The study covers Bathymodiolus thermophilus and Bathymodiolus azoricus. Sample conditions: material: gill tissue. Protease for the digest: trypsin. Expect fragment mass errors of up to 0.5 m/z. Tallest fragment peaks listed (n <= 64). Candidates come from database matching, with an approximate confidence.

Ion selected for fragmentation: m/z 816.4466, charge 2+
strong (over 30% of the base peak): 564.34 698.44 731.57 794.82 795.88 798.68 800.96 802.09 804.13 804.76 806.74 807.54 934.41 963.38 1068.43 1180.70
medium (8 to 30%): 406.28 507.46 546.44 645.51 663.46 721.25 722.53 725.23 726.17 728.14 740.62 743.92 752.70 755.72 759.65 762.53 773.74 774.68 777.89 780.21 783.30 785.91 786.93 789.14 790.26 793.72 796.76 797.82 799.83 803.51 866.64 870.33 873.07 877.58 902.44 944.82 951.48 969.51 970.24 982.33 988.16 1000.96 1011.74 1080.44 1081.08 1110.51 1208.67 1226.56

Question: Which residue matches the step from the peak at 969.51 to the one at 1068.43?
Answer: The gap equals 98.92 and corresponds to valine (V), which has a residue mass of 99.07.

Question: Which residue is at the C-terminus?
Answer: It is arginine (R).

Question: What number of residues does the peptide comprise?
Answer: Length: 17 residues.

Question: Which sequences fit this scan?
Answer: GLPLAFVGDVVGTGSSR - 0.99

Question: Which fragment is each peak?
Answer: 406.28 -> y4+ | 507.46 -> y5+ | 564.34 -> y6+ | 663.46 -> y7+ | 698.44 -> b7+ | 731.57 -> y15++ | 762.53 -> y8+ | 807.54 -> precursor-H2O++ | 877.58 -> y9+ | 934.41 -> y10+ | 969.51 -> b10+ | 1068.43 -> b11+ | 1180.70 -> y12+ | 1208.67 -> b13-H2O+ | 1226.56 -> b13+

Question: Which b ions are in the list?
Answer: b7, b10, b11 and b13.